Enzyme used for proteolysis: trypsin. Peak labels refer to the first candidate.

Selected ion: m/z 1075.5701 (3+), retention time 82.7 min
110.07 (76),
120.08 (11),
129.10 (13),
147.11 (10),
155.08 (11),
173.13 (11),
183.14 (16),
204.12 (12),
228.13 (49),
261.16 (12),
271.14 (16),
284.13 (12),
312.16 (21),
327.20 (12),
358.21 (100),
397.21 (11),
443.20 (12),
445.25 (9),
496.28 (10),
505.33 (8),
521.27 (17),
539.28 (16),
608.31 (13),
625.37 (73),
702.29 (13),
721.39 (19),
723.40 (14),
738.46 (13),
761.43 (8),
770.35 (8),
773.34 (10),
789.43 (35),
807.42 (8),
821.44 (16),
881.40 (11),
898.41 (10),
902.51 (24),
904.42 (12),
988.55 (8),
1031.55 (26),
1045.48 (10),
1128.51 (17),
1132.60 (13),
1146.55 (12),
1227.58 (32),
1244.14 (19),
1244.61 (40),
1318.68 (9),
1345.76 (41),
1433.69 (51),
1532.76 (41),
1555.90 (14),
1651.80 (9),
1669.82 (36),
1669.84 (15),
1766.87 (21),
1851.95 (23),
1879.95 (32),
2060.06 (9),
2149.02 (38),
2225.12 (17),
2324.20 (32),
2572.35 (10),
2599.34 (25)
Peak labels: 261.16 = y3 +GGK | 358.21 = y4 +P | 625.37 = y7 +PGL | 738.46 = y8 +L | 1345.76 = y13 | 1555.90 = y15 +PI | 539.28 = b5 | 789.43 = b7 +LH | 902.51 = b8 +L | 1031.55 = b9 +E | 1132.60 = b10 +T | 1433.69 = b13 +GED | 1532.76 = b14 +V | 1669.82 = b15 +H | 1766.87 = b16 +P | 1879.95 = b17 +I | 2225.12 = b20 +PTF | 2324.20 = b21 +V | 1244.14 = b22++ +Y | 129.10 = y1-H2O | 521.27 = b5-H2O | 1651.80 = b15-H2O | 2060.06 = b19-H2O | 761.43 = a7 | 1851.95 = a17 | 155.08 = internal-PG | 228.13 = internal-LN | 608.31 = internal-PTFVY | 721.39 = internal-PTFVYL | 110.07 = H immonium | 120.08 = F immonium
What it could be:
1. [Gln->pyro-Glu]-QLLNSLHLETGEDVHPIPTFVYLPGLPGGK: very strong, 99%
Precursor error: -1.0 ppm | Explained intensity: 65% | Backbone bonds with an ion: 16 of 29 | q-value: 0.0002 | Order not fixed by the main ion series: Q1-S5, L6-H7, G11-D13, P18-F20, P24-L26, G28-K30